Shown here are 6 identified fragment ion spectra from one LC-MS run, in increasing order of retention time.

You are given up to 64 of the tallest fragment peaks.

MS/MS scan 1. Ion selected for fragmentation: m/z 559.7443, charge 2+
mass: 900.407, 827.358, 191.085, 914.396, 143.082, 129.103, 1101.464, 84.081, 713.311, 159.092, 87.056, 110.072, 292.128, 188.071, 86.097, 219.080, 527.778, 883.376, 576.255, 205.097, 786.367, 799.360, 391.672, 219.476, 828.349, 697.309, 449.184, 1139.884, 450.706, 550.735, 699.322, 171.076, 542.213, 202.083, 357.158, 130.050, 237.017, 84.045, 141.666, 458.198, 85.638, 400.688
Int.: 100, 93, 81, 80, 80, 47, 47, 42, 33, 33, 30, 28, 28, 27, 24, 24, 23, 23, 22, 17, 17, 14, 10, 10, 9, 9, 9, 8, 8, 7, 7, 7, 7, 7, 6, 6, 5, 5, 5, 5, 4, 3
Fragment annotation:
| m/z | ion |
|---|---|
| 205.10 | y1+ +W |
| 292.13 | y2+ +S |
| 699.32 | y5+ +RHN |
| 786.37 | y6+ +S |
| 900.41 | y7+ +N |
| 450.71 | y7++ |
| 219.08 | b2+ +SM |
| 576.26 | b5+ +NSR |
| 713.31 | b6+ +H |
| 357.16 | b6++ |
| 827.36 | b7+ +N |
| 914.40 | b8+ +S |
| 883.38 | y7-NH3+ |
| 449.18 | b8-NH3++ |
| 191.09 | a2+ |
| 799.36 | a7+ |
| 550.74 | parent-H2O++ |
| 202.08 | internal NS |
| 87.06 | imm. N |
| 110.07 | imm. H |
| 159.09 | imm. W |
Peptide: SMNSRHNSW
ID confidence: firm
Precursor mass error: +1.5 ppm
Backbone bonds with an ion: 7 of 8
Observed mass: 1117.474 Da

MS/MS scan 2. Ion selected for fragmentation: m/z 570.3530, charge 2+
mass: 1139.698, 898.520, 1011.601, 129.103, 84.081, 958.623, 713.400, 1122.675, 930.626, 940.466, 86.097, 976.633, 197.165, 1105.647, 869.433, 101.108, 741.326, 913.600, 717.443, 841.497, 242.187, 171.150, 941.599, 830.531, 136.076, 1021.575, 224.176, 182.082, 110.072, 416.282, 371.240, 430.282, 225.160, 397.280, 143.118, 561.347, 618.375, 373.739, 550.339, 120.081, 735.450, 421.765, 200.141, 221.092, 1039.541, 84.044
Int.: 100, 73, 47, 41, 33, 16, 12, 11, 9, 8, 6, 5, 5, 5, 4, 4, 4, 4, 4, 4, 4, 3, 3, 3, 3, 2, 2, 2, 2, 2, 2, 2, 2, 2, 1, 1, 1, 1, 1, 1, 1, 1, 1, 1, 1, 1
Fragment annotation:
| m/z | ion |
|---|---|
| 182.08 | y1+ +Y |
| 550.34 | y4+ +RIV |
| 713.40 | y5+ +Y |
| 841.50 | y6+ +K |
| 898.52 | y7+ +G |
| 1011.60 | y8+ +L |
| 242.19 | b2+ +KL |
| 373.74 | b6++ |
| 430.28 | b7++ +I |
| 958.62 | b8+ +V |
| 224.18 | b2-H2O+ |
| 225.16 | b2-NH3+ |
| 421.77 | b7-NH3++ |
| 941.60 | b8-NH3+ |
| 101.11 | a1+ |
| 930.63 | a8+ |
| 561.35 | parent-H2O++ |
| 1139.70 | parent+ |
| 84.08 | imm. K-NH3 |
| 86.10 | imm. L/I |
| 136.08 | imm. Y |
Peptide: KLGKYRIVY
ID confidence: firm
Precursor mass error: +4.5 ppm
Backbone bonds with an ion: 8 of 8
Observed mass: 1138.691 Da

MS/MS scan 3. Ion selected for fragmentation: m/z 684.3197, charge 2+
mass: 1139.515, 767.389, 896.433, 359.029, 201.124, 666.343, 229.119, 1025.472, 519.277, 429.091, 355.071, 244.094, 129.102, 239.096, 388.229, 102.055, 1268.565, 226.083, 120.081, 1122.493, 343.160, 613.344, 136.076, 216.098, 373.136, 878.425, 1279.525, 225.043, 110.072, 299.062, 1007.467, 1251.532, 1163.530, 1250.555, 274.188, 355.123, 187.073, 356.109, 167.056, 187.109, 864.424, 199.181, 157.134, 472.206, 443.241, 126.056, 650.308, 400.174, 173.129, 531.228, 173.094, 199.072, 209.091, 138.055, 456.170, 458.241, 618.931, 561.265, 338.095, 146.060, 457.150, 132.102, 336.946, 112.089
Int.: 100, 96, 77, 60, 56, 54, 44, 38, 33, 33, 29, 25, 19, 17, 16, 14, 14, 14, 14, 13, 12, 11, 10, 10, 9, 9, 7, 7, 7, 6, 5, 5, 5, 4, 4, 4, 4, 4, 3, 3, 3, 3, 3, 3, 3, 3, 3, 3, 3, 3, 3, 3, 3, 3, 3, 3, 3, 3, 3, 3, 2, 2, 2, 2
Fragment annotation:
| m/z | ion |
|---|---|
| 274.19 | y2+ +RV |
| 388.23 | y3+ +N |
| 519.28 | y4+ +M |
| 666.34 | y5+ +F |
| 767.39 | y6+ +T |
| 896.43 | y7+ +E |
| 1025.47 | y8+ +E |
| 1139.52 | y9+ +N |
| 1268.57 | y10+ +E |
| 229.12 | b2+ +VE |
| 343.16 | b3+ +N |
| 472.21 | b4+ +E |
| 1250.56 | b10+ |
| 878.43 | y7-H2O+ |
| 1007.47 | y8-H2O+ |
| 1122.49 | y9-NH3+ |
| 561.27 | y9-H2O++ |
| 1251.53 | y10-NH3+ |
| 201.12 | a2+ |
| 216.10 | internal EN-CO |
| 226.08 | internal EN-H2O |
| 244.09 | internal EN |
| 373.14 | internal ENE |
| 102.06 | imm. E |
| 120.08 | imm. F |
Peptide: VENEETFMNRV
ID confidence: firm
Precursor mass error: +4.5 ppm
Backbone bonds with an ion: 10 of 10
Observed mass: 1366.625 Da

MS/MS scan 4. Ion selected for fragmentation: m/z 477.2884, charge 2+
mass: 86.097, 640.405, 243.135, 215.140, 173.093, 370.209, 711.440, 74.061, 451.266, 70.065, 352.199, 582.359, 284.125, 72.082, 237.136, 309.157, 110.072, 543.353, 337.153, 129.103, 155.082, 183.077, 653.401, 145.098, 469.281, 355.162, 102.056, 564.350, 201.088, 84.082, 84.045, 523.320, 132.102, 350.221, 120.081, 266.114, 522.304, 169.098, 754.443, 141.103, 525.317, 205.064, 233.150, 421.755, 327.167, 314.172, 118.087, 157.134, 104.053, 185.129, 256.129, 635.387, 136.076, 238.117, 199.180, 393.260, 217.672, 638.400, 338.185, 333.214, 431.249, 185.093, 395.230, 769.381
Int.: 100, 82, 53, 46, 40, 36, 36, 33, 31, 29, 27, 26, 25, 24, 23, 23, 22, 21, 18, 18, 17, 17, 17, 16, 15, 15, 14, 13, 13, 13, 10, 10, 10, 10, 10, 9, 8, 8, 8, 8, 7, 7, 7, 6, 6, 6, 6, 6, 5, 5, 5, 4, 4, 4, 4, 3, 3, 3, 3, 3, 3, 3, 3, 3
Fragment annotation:
| m/z | ion |
|---|---|
| 118.09 | y1+ +V |
| 333.21 | y3+ +SK |
| 543.35 | y5+ +PI |
| 640.41 | y6+ +P |
| 711.44 | y7+ +A |
| 243.14 | b2+ +LE |
| 314.17 | b3+ +A |
| 215.14 | a2+ |
| 395.23 | internal PPIS |
| 70.07 | imm. P |
| 72.08 | imm. V |
| 84.05 | imm. E-H2O |
| 84.08 | imm. K-NH3 |
| 86.10 | imm. L/I |
| 102.06 | imm. E |
Peptide: LEAPPISKV
ID confidence: firm
Precursor mass error: +3.1 ppm
Backbone bonds with an ion: 5 of 8
Observed mass: 952.562 Da

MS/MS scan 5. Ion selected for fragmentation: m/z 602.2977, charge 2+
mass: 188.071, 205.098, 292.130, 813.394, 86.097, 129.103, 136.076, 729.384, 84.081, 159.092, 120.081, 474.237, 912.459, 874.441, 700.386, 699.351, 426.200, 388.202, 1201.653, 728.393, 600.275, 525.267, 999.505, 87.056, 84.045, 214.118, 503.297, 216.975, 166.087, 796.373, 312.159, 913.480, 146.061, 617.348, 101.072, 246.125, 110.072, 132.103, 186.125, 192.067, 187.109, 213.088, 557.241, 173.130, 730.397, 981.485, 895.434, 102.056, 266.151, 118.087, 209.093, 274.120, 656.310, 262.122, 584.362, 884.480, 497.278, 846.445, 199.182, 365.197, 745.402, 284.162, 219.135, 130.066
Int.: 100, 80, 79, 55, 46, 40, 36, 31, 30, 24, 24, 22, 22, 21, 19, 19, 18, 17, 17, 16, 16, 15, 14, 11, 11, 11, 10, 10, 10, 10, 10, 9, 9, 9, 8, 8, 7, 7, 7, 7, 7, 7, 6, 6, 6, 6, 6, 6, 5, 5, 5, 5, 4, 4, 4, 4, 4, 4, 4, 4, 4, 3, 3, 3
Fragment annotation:
| m/z | ion |
|---|---|
| 205.10 | y1+ +W |
| 292.13 | y2+ +S |
| 388.20 | b3+ +KQM |
| 699.35 | b6+ +PDV |
| 813.39 | b7+ +N |
| 912.46 | b8+ +V |
| 274.12 | y2-H2O+ |
| 796.37 | b7-NH3+ |
| 895.43 | b8-NH3+ |
| 981.49 | b9-H2O+ |
| 312.16 | internal PDV |
| 426.20 | internal PDVN |
| 525.27 | internal PDVNV |
| 84.05 | imm. Q-NH3 |
| 84.08 | imm. K-NH3 |
| 87.06 | imm. N |
| 101.07 | imm. Q |
| 159.09 | imm. W |
Peptide: KQMPDVNVSW
ID confidence: firm
Precursor mass error: +4.5 ppm
Backbone bonds with an ion: 5 of 9
Observed mass: 1202.581 Da

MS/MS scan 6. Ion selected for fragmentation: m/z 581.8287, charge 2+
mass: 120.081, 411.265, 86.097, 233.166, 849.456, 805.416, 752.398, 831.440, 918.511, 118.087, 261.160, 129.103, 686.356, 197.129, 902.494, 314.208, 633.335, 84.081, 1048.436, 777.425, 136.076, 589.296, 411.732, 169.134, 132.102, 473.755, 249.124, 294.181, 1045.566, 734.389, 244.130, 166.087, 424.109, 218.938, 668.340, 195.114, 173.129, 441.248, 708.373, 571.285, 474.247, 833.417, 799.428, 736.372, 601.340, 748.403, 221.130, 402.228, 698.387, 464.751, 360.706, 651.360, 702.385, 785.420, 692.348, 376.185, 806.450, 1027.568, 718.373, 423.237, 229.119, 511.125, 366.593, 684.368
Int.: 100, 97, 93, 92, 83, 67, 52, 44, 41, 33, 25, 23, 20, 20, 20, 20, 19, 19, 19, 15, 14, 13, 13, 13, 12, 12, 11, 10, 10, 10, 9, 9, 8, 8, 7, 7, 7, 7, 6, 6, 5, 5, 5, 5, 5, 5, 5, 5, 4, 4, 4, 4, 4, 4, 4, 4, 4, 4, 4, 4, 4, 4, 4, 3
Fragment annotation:
| m/z | ion |
|---|---|
| 118.09 | y1+ +V |
| 314.21 | y3+ +PV |
| 411.27 | y4+ +P |
| 902.49 | y8+ |
| 261.16 | b2+ +FI |
| 376.19 | b3+ +D |
| 651.36 | b5+ +KF |
| 752.40 | b6+ +T |
| 849.46 | b7+ +P |
| 473.76 | b8++ +P |
| 1045.57 | b9+ +V |
| 633.34 | b5-H2O+ |
| 734.39 | b6-H2O+ |
| 831.44 | b7-H2O+ |
| 464.75 | b8-H2O++ |
| 1027.57 | b9-H2O+ |
| 233.17 | a2+ |
| 169.13 | internal PV-CO |
| 195.11 | internal PP |
| 197.13 | internal PV |
| 221.13 | internal FT-CO |
| 229.12 | internal ID |
| 244.13 | internal DK |
| 249.12 | internal FT |
| 294.18 | internal PPV |
| 84.08 | imm. K-NH3 |
| 86.10 | imm. L/I |
| 120.08 | imm. F |
Peptide: FIDKFTPPVV
ID confidence: firm
Precursor mass error: -0.5 ppm
Backbone bonds with an ion: 7 of 9
Observed mass: 1161.643 Da

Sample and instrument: Taxon: Homo sapiens. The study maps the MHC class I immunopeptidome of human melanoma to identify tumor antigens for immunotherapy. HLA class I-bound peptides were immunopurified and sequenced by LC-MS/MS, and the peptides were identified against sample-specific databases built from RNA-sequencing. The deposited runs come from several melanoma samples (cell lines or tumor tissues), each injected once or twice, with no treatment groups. Experimental condition: extract: MHC class I immunoprecipitated peptides. The samples were not digested with a protease. Instrument used: orbitrap.